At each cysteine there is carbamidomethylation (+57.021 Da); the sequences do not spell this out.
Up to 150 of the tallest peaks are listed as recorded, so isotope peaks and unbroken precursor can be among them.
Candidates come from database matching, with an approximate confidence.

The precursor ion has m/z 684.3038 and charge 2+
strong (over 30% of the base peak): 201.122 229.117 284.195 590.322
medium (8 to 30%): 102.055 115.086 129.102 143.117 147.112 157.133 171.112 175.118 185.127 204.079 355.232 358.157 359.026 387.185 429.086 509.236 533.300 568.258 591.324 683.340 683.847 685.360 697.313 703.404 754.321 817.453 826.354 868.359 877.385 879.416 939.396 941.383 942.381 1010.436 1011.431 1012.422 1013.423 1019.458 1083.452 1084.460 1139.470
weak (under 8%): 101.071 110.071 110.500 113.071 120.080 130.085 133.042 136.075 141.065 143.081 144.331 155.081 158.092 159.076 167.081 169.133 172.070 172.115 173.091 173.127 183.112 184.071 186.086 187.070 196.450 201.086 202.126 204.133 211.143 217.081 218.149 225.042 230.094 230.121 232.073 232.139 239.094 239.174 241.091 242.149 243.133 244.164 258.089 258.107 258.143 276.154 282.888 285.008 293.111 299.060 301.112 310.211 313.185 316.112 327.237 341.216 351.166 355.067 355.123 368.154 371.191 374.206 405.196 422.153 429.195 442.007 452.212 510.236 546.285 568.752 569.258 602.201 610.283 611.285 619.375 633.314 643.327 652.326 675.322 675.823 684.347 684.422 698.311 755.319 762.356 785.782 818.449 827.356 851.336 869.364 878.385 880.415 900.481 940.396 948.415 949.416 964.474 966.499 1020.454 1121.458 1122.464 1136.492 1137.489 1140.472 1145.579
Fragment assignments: 147.112 (y1); 276.154 (y2); 405.196 (y3); 568.258 (y4); 754.321 (y6); 868.359 (y7); 939.396 (y8); 1010.436 (y9); 1139.470 (y10); 229.117 (b2); 358.157 (b3); 429.195 (b4); 129.102 (y1-H2O); 130.085 (y1-NH3); 258.143 (y2-H2O); 387.185 (y3-H2O); 851.336 (y7-NH3); 1121.458 (y10-H2O); 201.122 (a2); 301.112 (internal NGE); 422.153 (internal EYE); 102.055 (imm(E)); 136.075 (imm(Y)); 202.126 (a2 iso1); 230.121 (b2 iso1); 569.258 (y4 iso1); 755.319 (y6 iso1); 869.364 (y7 iso1); 940.396 (y8 iso1); 1011.431 (y9 iso1); 1122.464 (y10-H2O iso1); 1140.472 (y10 iso1)
Suggested sequence: DLEAANGEYEEK [confident, 99%]
Precursor mass error: +3.1 ppm
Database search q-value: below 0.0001
Neutral mass: 1366.593 Da
Residues whose order the peaks leave open: D1-L2, G7-E8

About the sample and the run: The sample was prepared from Sparus aurata. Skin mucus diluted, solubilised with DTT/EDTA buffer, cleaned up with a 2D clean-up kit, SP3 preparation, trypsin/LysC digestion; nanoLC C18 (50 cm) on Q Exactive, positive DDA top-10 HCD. The sample was digested using trypsin. Run on Q Exactive.